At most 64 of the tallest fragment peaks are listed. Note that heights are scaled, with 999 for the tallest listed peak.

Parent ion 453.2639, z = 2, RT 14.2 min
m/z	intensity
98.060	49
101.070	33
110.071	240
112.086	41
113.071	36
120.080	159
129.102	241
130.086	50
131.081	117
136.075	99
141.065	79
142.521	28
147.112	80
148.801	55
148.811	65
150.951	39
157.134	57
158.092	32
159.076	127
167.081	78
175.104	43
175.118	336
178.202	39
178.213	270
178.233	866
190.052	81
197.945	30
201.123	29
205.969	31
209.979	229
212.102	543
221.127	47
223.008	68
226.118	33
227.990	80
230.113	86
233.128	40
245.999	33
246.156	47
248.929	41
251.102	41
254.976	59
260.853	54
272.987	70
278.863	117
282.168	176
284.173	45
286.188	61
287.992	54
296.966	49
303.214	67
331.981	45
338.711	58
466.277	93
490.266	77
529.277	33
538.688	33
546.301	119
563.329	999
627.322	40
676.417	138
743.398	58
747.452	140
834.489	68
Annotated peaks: {"y1 +R": 175.118, "y2 +K": 303.214, "y3 +Y": 466.277, "y4 +P": 563.329, "y4^2+": 282.168, "y5 +L": 676.417, "y5^2+": 338.711, "y6 +A": 747.452, "y7 +S": 834.489, "b2 +AS": 159.076, "b3 +A": 230.113, "y1-17": 158.092, "y2-17": 286.188, "y4-17": 546.301, "b2-18": 141.065, "b3-18": 212.102, "a2": 131.081, "imm. R-17": 112.086, "imm. Y": 136.075}
Leading candidate: ASALPYKR (confidence 0.99)
Modifications: none
Mass error: +0.2 ppm
Matched intensity: 46%
Measured neutral mass: 904.513 Da

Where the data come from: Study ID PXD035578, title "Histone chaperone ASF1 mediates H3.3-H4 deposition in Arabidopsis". The biological source of the sample is Arabidopsis thaliana. Conditions of this sample: strain: Col-0; method: IP-MS, 140 min gradient, Orbitrap. Proteins were subjected to digestion with trypsin. MS/MS fragmentation: HCD.